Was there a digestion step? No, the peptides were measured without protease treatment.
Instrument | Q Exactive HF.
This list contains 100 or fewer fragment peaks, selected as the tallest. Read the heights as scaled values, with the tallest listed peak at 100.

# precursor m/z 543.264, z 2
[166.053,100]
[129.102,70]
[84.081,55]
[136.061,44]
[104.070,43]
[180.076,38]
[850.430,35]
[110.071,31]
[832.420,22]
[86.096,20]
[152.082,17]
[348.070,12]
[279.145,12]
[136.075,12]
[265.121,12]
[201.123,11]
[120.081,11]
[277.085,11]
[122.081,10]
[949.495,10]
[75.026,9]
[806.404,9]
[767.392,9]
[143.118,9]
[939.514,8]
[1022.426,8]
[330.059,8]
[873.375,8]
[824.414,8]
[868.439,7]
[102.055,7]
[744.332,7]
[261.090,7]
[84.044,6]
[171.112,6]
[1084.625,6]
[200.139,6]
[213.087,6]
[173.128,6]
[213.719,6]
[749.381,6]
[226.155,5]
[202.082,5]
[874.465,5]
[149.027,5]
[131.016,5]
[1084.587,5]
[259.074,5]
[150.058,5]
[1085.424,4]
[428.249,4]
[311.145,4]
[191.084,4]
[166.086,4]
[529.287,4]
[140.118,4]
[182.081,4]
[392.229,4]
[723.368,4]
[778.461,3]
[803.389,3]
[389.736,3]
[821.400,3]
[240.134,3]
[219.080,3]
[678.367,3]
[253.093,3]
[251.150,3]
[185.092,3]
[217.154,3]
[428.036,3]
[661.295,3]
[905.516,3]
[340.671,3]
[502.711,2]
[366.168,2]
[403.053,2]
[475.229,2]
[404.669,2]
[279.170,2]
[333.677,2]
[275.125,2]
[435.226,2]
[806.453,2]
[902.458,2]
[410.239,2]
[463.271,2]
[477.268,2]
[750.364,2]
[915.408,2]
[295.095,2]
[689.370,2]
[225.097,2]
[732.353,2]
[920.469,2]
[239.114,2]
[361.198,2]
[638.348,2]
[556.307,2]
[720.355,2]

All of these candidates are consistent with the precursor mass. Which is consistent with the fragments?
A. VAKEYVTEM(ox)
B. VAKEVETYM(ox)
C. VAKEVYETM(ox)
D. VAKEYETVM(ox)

Answer: D

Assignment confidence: near certain, 98%
Identified fragments: 84.04 is immonium E-H2O | 84.08 is immonium K-NH3 | 102.06 is immonium E | 136.08 is immonium Y | 143.12 is a2 | 166.05 is y1 | 171.11 is b2 | 201.12 is y2-CH4SO | 265.12 is y2 | 366.17 is y3 | 410.24 is b4-H2O | 428.25 is b4 | 720.36 is b6 | 803.39 is b7-H2O | 821.40 is b7 | 902.46 is b8-H2O | 915.41 is y7 | 920.47 is b8